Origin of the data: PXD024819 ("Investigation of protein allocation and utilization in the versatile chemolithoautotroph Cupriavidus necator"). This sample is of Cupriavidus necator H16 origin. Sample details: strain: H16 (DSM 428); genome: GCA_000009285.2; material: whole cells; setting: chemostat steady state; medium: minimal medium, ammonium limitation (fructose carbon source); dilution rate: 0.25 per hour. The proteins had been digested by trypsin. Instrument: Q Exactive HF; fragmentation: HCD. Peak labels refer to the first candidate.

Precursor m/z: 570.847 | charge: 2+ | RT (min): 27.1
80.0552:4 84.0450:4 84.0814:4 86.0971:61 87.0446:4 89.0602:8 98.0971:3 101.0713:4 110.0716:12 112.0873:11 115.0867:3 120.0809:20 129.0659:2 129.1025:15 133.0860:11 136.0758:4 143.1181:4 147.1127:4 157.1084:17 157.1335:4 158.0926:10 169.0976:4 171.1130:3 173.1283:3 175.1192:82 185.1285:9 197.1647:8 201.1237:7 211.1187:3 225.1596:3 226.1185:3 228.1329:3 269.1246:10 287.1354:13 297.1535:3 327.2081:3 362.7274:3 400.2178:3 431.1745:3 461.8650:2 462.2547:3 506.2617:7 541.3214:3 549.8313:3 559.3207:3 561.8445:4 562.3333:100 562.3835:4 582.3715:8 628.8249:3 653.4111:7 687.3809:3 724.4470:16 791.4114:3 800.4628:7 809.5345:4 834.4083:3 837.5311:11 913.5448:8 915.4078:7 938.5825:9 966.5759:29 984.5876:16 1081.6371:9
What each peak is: 175.1192 (y1 +R), 559.3207 (y5), 687.3809 (y6 +Q), 800.4628 (y7 +I), 913.5448 (y8 +I), 984.5876 (y9 +A), 582.3715 (b5), 653.4111 (b6 +A), 327.2081 (b6 2+), 724.4470 (b7 +A), 362.7274 (b7 2+), 837.5311 (b8 +I), 966.5759 (b9 +E), 157.1084 (y1-H2O), 158.0926 (y1-NH3), 287.1354 (y2-NH3), 400.2178 (y3-NH3), 211.1187 (b2-NH3), 809.5345 (a8), 938.5825 (a9), 561.8445 (parent-H2O 2+), 562.3333 (parent-NH3 2+), 157.1335 (int. AI-CO), 185.1285 (int. AI), 84.0450 (imm E-H2O), 86.0971 (imm L/I), 101.0713 (imm Q), 112.0873 (imm R-NH3)
First choice: RAIIQAAIER (near certain, 99%)
Mods: none; Bond coverage: 9 of 9; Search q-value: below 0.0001; Protein: Electron transport complex subunit RsxB (rnfB, Q0KCI2); Location: 207-216; Protein's organism: Cupriavidus necator; Observed mass: 1139.679 Da